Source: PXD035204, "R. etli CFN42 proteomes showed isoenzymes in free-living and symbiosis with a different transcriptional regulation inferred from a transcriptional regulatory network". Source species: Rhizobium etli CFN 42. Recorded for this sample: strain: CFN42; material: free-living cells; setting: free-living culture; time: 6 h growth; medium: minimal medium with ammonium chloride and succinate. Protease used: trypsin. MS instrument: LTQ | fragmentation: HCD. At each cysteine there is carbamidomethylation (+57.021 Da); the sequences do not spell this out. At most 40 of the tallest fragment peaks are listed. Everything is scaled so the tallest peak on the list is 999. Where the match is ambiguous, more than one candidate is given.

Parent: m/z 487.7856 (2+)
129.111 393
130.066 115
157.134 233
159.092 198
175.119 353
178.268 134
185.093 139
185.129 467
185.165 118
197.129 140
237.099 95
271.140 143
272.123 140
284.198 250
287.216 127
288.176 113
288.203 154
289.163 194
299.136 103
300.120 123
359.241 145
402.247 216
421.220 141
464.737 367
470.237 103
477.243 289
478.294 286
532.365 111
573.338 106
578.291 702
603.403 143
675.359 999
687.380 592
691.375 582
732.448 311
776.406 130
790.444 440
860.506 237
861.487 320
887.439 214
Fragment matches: 175.12 [y1 +R]; 477.24 [y5]; 578.29 [y6 +T]; 691.38 [y7 +L]; 790.44 [y8 +V]; 861.49 [y9 +A]; 185.13 [b2 +IA]; 284.20 [b3 +V]; 157.13 [a2]
Top hit: IAVLTGTGSR
How sure: 0.99
Alternatives: n/a
Modified residues: none | Chemical formula: C41H75N13O14 | Monoisotopic mass: 973.5556 Da | Precursor error: +1.0 ppm | Matched intensity: 36% | Cleavages seen: 6 of 9 | Protein's organism: Rhizobium etli | Observed mass: 973.557 Da | Order not fixed by the main ion series: G6-S9